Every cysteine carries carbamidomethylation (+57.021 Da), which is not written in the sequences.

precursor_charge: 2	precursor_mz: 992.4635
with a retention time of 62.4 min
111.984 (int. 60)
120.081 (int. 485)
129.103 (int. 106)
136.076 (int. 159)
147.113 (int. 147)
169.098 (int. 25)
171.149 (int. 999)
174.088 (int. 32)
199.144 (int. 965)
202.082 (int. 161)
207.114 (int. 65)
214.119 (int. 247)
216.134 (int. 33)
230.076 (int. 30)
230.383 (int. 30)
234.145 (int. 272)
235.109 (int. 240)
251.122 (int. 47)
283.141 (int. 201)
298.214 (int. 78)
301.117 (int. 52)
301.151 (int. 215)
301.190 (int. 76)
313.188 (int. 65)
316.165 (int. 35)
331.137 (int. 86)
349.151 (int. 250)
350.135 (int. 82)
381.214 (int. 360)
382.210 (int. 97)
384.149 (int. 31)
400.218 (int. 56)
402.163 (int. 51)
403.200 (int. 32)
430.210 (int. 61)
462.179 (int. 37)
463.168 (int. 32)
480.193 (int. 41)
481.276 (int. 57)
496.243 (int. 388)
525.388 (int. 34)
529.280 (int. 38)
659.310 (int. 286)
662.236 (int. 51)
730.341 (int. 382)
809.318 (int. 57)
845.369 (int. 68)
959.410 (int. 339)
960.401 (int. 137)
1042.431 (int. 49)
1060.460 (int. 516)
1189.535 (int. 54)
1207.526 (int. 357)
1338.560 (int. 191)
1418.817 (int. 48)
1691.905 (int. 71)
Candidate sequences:
  VVVNSFMFTGGDAYDFSK	high, 99%
Mods: none; Formula: C91H130N20O28S; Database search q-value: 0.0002; Protein: 5'-nucleotidase (TPE_0395, S6A2R0); Location: 516-533
Labelled peaks: 171.149 a2+; 199.144 b2+; 1060.460 y10+; 120.081 immonium F; 496.243 y4+; 730.341 y6+; 381.214 y3+; 1207.526 y11+; 959.410 y9+; 659.310 y5+; 234.145 y2+; 349.151 internal NSF; 214.119 internal VN; 235.109 internal SF; 301.151 internal VNS; 283.141 internal VNS-H2O; 1338.560 y12+; 202.082 internal NS; 136.076 immonium Y; 147.113 y1+; 129.103 y1-H2O+; 350.135 internal DAY; 298.214 b3+; 845.369 y7+; 207.114 internal SF-CO; 313.188 internal VVN; 481.276 b5-H2O+; 400.218 internal VVNS; 480.193 internal NSFM; 216.134 y2-H2O+; 174.088 internal NS-CO; 230.076 internal GGD

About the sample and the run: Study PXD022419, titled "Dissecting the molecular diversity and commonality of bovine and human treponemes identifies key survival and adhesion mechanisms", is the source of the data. Conditions of this sample: organism: Treponema pedis; material: cell pellet. Digestion of the proteins employed trypsin. Acquisition was done on Q Exactive.